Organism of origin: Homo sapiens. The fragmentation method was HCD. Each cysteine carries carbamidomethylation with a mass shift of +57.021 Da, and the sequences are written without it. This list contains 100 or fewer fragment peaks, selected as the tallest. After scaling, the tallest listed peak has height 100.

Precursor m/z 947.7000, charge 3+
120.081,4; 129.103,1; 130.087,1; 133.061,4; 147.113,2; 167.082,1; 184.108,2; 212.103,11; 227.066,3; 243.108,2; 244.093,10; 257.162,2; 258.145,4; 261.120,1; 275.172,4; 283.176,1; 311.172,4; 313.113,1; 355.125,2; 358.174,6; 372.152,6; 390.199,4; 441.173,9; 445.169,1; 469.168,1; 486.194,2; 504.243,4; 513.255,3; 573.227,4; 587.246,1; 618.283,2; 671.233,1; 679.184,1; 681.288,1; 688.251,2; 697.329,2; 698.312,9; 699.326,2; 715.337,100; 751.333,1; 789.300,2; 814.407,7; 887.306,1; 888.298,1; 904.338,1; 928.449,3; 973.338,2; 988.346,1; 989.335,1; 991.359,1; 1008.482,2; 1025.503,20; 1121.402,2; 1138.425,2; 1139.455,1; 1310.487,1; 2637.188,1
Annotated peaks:
147.113 y1 +K
275.172 y2 +Q
390.199 y3 +D
504.243 y4 +N
618.283 y5 +N
715.337 y6 +P
358.174 y6^2
814.407 y7 +V
928.449 y8 +N
1025.503 y9 +P
513.255 y9^2
372.152 b3 +Q[+0.9840]QN
129.103 y1-H2O
130.087 y1-NH3
257.162 y2-H2O
258.145 y2-NH3
697.329 y6-H2O
698.312 y6-NH3
1008.482 y9-NH3
355.125 b3-NH3
441.173 b4-H2O
184.108 internal PN-CO
212.103 internal PN
243.108 internal QN
244.093 internal DQ
311.172 internal PNV
445.169 internal QNSD
120.081 immonium F
Top hit: Q[+0.9840]QNSDTDSFGDACDNCPNVPNNDQK
Confidence: 35%
Other contenders: QQNSDTDSFGDACDN[+0.9840]CPNVPNNDQK (30%); QQN[+0.9840]SDTDSFGDACDNCPNVPNNDQK (10%); QQ[+0.9840]NSDTDSFGDACDNCPNVPNNDQK (5%)
Protein: Thrombospondin-3 (THBS3, P49746)
Residues: 527-551
Protein's organism: Homo sapiens
Precursor neutral mass: 2840.078 Da